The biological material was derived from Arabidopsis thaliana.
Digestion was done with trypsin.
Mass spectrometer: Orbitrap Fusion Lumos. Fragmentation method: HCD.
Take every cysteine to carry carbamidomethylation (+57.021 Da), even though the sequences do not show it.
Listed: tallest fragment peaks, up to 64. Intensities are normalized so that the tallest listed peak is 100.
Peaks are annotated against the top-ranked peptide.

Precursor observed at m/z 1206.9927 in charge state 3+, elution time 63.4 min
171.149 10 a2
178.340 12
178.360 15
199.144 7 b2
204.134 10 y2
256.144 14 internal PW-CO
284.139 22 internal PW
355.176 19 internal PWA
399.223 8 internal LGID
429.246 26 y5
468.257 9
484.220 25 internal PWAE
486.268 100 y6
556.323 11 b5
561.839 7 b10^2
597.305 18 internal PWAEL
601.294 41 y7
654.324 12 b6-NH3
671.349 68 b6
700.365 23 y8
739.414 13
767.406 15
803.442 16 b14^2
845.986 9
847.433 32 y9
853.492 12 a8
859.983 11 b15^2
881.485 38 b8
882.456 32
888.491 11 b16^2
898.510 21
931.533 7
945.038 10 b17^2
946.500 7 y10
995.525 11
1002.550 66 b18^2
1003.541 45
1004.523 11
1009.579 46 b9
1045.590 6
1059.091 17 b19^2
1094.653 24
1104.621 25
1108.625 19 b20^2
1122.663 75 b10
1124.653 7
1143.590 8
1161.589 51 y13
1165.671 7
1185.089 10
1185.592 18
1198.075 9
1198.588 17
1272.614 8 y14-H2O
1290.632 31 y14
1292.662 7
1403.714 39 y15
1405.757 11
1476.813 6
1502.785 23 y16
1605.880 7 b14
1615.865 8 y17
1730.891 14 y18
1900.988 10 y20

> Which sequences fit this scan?
VVSNRDPLKLPWAELGIDIVIEGTGVFVDGPGAGK [firm]

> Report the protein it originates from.
Glyceraldehyde-3-phosphate dehydrogenase GAPB, chloroplastic (GAPB, P25857), residues 156 to 190; number of other genes with the same peptide: 1.

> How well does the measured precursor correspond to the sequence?
The theoretical m/z is 1206.9892, which gives an error of +2.9 ppm.

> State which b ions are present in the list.
b2, b5, b6, b8, b9, b10, b14, b15, b16, b17, b18, b19 and b20.

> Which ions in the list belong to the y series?
y2, y5, y6, y7, y8, y9, y10, y13, y14, y15, y16, y17, y18 and y20.